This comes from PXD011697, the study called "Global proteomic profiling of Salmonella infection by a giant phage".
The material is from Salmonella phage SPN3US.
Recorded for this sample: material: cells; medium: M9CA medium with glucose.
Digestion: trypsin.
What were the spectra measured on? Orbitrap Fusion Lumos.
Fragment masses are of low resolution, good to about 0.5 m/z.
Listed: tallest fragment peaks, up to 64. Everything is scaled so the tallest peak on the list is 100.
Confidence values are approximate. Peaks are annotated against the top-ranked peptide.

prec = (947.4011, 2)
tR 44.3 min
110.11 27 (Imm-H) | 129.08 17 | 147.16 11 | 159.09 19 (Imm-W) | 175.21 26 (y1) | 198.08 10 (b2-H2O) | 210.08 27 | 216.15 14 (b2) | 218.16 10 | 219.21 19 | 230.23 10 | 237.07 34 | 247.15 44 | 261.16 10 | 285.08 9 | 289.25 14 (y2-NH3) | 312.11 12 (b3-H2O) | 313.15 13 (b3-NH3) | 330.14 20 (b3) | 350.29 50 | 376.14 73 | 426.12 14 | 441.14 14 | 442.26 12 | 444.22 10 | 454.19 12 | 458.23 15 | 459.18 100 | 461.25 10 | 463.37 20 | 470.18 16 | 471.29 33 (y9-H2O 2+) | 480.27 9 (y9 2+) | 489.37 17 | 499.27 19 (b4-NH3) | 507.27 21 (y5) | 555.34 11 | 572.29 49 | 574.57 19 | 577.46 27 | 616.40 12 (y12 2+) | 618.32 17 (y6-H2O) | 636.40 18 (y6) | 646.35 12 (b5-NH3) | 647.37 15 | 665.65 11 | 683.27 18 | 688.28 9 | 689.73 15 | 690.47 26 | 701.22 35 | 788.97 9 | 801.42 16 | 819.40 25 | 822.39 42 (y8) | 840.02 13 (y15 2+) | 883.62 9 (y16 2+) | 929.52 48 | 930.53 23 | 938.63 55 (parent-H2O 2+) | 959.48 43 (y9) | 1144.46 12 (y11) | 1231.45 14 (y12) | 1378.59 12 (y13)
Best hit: QSNWFSGQHGEEGGSMR
Estimated confidence: high
Next best: nothing close
Monoisotopic mass: 1892.7860 Da | Share of listed intensity explained: 35% | Backbone bonds with an ion: 11 of 16 | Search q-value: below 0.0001